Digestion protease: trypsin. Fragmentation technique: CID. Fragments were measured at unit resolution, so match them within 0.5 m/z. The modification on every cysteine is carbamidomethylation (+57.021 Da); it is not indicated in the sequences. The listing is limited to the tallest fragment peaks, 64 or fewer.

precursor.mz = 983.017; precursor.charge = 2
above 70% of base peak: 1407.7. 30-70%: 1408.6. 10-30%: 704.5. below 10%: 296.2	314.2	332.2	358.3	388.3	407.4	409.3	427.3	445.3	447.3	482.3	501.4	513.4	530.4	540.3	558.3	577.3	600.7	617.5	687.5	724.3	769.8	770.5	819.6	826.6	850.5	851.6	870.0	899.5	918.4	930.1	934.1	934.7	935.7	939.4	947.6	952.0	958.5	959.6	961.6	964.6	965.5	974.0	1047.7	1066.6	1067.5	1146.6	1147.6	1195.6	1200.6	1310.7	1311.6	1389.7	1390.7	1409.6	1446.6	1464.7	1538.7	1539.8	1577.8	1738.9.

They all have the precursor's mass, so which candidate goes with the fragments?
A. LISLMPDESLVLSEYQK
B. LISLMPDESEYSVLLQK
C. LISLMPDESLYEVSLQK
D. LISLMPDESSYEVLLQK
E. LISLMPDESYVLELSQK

Selected: B, LISLMPDESEYSVLLQK. Count of matched b and y ions: 16 for A, 22 for B, 17 for C, 20 for D and 15 for E.

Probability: 0.99
What each peak is:
y4: 501.4
y6 +SV: 687.5
y7 +Y: 850.5
y9 +SE: 1066.6
y10 +E: 1195.6
y11 +D: 1310.7
y12 +P: 1407.7
y12++: 704.5
y13 +M: 1538.7
y13++: 769.8
y15++ +SL: 870.0
b3 +LIS: 314.2
b4 +L: 427.3
b5 +M: 558.3
b7 +PD: 770.5
b13: 1464.7
y12-H2O: 1389.7
b4-H2O: 409.3
b5-H2O: 540.3
a5: 530.4
a9: 958.5
y7 13C: 851.6
y9 13C: 1067.5
y11 13C: 1311.6
y12 13C: 1408.6
y13 13C: 1539.8